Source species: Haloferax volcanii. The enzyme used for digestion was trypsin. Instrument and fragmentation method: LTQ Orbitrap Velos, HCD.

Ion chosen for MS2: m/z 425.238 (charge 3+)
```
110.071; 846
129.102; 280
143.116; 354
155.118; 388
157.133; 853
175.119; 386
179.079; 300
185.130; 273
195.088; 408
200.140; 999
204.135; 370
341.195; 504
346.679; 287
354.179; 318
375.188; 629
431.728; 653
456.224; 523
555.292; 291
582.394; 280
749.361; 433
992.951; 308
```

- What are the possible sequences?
  NLAIIGHVDHGK - 0.99

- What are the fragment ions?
  110.071: H immonium
129.102: y_1-H2O
157.133: int(LA-CO)
185.130: int(LA)
195.088: int(GH)
200.140: a_2
204.135: y_2
341.195: y_3
346.679: y_6 2+
375.188: y_7 2+
431.728: y_8 2+
456.224: y_4
555.292: y_5
749.361: y_7

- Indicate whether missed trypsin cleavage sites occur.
  None present.